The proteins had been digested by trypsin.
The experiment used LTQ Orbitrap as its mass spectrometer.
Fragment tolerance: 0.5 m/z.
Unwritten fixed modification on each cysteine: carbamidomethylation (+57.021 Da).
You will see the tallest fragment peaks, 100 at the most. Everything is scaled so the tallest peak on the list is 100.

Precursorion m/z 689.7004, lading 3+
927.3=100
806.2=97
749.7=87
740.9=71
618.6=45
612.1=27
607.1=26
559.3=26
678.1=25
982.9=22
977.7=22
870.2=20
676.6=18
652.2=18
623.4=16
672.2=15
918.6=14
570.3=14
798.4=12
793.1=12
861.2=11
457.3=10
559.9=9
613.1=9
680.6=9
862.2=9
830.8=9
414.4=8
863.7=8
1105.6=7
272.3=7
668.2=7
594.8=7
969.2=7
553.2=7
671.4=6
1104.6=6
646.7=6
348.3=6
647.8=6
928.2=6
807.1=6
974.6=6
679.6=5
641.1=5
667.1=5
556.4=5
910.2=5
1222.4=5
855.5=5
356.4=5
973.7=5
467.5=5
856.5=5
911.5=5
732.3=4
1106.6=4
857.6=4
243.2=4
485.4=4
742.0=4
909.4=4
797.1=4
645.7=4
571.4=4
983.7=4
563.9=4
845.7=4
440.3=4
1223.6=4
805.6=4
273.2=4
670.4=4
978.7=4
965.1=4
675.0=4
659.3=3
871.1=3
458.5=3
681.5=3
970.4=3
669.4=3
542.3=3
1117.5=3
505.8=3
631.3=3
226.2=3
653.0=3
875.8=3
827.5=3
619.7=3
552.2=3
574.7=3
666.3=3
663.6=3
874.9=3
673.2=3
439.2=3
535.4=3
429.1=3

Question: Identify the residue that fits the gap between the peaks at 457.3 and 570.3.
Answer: For a gap of 113.0, the match is leucine or isoleucine (L/I), with residue mass 113.1.

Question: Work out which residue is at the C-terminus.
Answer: Lysine, symbol K.

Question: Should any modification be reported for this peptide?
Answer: No, none.

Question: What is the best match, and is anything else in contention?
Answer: ITNQLQFPDVLLEAHSNK
P(correct): 99%
Also possible: none in contention

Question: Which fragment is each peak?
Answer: 348.3 (y3), 457.3 (b4), 458.5 (b4 iso1), 485.4 (y4), 556.4 (y5), 570.3 (b5), 571.4 (b5 iso1), 612.1 (y11^2+), 618.6 (y16^3+), 652.2 (y17^3+), 676.6 (y12-H2O^2+), 749.7 (y13^2+), 798.4 (y7), 806.2 (y14^2+), 870.2 (y15^2+), 911.5 (y8), 927.3 (y16^2+), 977.7 (y17^2+)

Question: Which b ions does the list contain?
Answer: b4 and b5.

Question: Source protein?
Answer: Oxysterol-binding protein homolog 7 (OSH7, P38755), residues 83 to 100.

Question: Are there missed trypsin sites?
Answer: Missed sites: 0.

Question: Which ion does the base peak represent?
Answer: The signal at m/z 927.3 corresponds to y16^2+, namely the last 16 residues (NQLQFPDVLLEAHSNK), charge 2+.